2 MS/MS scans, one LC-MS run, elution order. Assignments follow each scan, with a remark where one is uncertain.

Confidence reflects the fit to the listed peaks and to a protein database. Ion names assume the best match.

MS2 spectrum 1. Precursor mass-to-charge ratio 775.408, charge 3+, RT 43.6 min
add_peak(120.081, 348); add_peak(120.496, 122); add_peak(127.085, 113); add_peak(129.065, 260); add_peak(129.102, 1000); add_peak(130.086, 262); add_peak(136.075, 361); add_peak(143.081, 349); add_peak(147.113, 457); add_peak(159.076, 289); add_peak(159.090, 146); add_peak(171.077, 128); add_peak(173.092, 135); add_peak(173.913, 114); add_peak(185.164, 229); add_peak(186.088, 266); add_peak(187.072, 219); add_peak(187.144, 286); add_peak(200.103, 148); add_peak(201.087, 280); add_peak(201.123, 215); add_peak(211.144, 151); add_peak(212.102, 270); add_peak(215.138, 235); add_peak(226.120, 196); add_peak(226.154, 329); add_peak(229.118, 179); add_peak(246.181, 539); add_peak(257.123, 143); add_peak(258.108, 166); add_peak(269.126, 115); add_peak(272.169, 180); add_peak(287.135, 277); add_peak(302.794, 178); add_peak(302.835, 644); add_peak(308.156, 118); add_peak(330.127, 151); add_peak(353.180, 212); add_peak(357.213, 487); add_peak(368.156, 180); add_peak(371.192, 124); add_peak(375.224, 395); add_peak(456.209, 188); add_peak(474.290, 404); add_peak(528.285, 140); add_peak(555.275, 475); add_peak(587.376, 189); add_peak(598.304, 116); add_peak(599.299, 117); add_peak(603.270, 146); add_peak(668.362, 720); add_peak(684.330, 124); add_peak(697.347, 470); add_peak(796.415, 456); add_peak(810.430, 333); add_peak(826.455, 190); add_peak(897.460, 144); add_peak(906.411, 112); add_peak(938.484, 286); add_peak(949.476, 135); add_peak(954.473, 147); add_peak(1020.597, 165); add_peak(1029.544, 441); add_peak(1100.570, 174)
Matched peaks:
m/z 129.102: y1-H2O
m/z 130.086: y1-NH3
m/z 143.081: b2
m/z 147.113: y1
m/z 246.181: y2
m/z 257.123: internal GQA
m/z 258.108: internal AGE
m/z 287.135: internal QTG
m/z 330.127: internal DDV
m/z 357.213: y3-H2O
m/z 375.224: y3
m/z 456.209: internal PKDD
m/z 474.290: y4
m/z 555.275: internal PKDDV
m/z 587.376: y5
m/z 668.362: internal PKDDVL
m/z 697.347: b7
m/z 810.430: b8
m/z 826.455: y7-NH3
m/z 938.484: b9
m/z 1029.544: y9
Top candidate: AAPKDDVLQTGQAGEQQLVEVK, probability 0.90
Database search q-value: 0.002
Neutral mass: 2323.202 Da

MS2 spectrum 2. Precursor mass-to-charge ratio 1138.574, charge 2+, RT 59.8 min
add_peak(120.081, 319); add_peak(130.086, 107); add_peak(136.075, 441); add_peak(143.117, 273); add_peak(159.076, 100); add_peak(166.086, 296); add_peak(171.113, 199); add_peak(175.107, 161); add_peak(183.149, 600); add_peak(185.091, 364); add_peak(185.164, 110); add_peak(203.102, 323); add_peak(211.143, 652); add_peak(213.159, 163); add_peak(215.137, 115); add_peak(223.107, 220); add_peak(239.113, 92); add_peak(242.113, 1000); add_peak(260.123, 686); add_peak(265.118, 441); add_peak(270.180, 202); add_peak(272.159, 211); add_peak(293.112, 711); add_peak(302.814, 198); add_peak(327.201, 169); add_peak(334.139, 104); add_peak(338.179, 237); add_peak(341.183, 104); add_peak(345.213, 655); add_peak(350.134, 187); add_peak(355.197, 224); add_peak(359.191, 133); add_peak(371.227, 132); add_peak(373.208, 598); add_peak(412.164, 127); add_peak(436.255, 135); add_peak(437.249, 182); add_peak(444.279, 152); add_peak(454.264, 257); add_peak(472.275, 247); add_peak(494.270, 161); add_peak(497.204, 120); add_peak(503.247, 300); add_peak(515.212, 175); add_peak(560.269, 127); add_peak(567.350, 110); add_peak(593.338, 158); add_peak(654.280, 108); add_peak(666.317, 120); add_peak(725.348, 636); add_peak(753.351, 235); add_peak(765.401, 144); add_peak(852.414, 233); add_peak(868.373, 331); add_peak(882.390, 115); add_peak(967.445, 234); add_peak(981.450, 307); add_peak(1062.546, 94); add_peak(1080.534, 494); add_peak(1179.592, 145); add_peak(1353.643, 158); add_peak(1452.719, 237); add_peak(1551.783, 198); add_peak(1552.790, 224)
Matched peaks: nothing assigned
Top candidate: no reliable match
Neutral mass: 2275.133 Da

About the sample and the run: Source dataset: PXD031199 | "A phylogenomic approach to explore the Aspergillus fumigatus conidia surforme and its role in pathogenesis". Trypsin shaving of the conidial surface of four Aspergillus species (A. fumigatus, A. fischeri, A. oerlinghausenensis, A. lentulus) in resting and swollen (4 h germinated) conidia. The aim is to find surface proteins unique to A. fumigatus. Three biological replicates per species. Experimental condition: material: conidial surface peptides (trypsin shaving); medium: potato dextrose agar. The proteins underwent trypsin digestion. Spectra from Q Exactive HF.